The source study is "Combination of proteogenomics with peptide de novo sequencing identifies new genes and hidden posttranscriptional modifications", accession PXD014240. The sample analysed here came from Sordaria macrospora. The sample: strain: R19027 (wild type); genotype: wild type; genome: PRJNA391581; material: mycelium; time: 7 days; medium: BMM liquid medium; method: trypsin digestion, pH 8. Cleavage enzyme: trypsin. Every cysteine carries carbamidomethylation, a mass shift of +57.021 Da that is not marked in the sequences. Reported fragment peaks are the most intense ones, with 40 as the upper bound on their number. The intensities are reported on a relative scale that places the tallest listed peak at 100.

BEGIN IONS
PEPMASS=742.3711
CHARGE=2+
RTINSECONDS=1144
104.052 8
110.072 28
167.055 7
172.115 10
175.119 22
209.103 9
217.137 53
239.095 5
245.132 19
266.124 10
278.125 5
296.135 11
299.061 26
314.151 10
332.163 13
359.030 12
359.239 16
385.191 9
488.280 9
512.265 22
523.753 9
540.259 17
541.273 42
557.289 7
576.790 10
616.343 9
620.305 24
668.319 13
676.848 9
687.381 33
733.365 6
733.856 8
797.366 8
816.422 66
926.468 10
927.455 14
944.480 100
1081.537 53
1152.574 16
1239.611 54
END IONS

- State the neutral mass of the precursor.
  1482.728 Da, i.e. (m/z − 1.00728) × 2.

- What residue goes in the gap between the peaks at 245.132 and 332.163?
  With a residue mass of 87.032, serine (S) matches the gap of 87.031.

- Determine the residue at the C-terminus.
  The residue is arginine (R).

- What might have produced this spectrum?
  MISAHQEAQEALR
Certainty: 99%
Competing matches: none found

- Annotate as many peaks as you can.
  y8 944.480; y7 816.422; y11 1239.611; y9 1081.537; a2 217.137; y9²⁺ 541.273; y6 687.381; H immonium 110.072; y11²⁺ 620.305; a5 512.265; y1 175.119; b2 245.132; b5 540.259; y10 1152.574; y3 359.239; y8-NH3 927.455; b6 668.319; b3 332.163; int SAH 296.135; y8-H2O 926.468; b3-H2O 314.151; int HQ 266.124; y10²⁺ 576.790; y5 616.343; int AH 209.103; y12²⁺ 676.848; b4-H2O 385.191; y4 488.280; p-NH3²⁺ 733.856; M immonium 104.052; b7 797.366; p-H2O²⁺ 733.365; int SAH-H2O 278.125

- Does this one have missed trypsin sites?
  None were missed.

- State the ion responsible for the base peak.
  m/z 944.480 is due to y8, that is, the last 8 residues (QEAQEALR), charge 1+.

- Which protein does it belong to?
  Uncharacterized protein (SMACR_03465, A0A8S8ZXP4), residues 1114 to 1126.

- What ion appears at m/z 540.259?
  At m/z 540.259: b5, corresponding to the first 5 residues (MISAH), charge 1+.